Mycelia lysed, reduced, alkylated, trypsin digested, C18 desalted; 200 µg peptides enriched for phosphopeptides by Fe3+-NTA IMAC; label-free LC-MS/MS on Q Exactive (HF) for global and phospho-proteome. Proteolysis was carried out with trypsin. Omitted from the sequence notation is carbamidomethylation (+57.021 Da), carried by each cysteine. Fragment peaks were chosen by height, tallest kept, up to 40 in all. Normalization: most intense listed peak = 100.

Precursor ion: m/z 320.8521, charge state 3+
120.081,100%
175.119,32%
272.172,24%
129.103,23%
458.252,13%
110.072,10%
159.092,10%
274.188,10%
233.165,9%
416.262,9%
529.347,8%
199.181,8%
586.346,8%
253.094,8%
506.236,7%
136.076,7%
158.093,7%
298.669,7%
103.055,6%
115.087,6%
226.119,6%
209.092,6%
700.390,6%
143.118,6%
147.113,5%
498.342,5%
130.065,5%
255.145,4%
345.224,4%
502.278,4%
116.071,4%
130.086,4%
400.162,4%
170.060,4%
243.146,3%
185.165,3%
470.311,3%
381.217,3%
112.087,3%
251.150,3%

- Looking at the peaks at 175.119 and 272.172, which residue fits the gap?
  With a residue mass of 97.053, proline (P) matches the gap of 97.053.

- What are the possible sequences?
  FINKWPR - confident, 99%

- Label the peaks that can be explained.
  112.087,immonium R-NH3
120.081,immonium F
158.093,y1-NH3
159.092,immonium W
175.119,y1
233.165,a2
243.146,b2-H2O
255.145,y2-NH3
272.172,y2
458.252,y3
586.346,y4
700.390,y5

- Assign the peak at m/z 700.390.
  You are looking at y5 at m/z 700.390, which corresponds to the last 5 residues (NKWPR), charge 1+.